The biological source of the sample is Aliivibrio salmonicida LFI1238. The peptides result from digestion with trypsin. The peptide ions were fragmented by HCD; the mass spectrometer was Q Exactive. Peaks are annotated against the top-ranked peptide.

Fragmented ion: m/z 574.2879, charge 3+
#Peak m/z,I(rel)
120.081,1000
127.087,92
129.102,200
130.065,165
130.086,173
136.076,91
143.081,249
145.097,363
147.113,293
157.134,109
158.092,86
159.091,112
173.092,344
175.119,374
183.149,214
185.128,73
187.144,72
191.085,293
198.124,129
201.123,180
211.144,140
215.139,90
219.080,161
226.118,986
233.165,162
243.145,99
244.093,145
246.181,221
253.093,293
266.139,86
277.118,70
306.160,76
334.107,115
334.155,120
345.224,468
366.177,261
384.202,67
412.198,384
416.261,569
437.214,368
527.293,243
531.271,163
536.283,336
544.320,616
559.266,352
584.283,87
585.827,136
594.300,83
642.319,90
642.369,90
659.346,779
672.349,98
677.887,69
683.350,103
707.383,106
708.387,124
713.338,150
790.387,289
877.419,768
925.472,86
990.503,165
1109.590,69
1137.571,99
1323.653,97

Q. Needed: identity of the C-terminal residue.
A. The residue is arginine (R).

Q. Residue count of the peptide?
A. Number of residues: 15.

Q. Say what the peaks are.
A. 175.119 -> y_1 | 345.224 -> y_3 | 416.261 -> y_4 | 544.320 -> y_5 | 659.346 -> y_6 | 790.387 -> y_7 | 877.419 -> y_8 | 990.503 -> y_9 | 1137.571 -> y_10 | 1323.653 -> y_11 | 173.092 -> b_2 | 584.283 -> b_5 | 158.092 -> y_1-NH3 | 527.293 -> y_5-NH3 | 642.319 -> y_6-NH3 | 713.338 -> b_6-H2O | 145.097 -> a_2 | 191.085 -> int SM-CO | 198.124 -> int PQ-CO | 201.123 -> int IS | 219.080 -> int SM | 226.118 -> int PQ | 244.093 -> int DQ | 306.160 -> int WF-CO | 334.107 -> int SMD | 334.155 -> int WF | 412.198 -> int PQW | 559.266 -> int PQWF | 672.349 -> int PQWFI | 120.081 -> imm(F) | 159.091 -> imm(W)

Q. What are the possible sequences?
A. ATPQWFISMDQAGLR
Conf.: 0.99
Apparently also in the isolation window: DHLAVFEEALENIRPSVEVK (4+), giving 147.113 -> y_1 | 246.181 -> y_2 | 253.093 -> b_2 | 366.177 -> b_3 | 437.214 -> b_4 | 536.283 -> b_5 | 683.350 -> b_6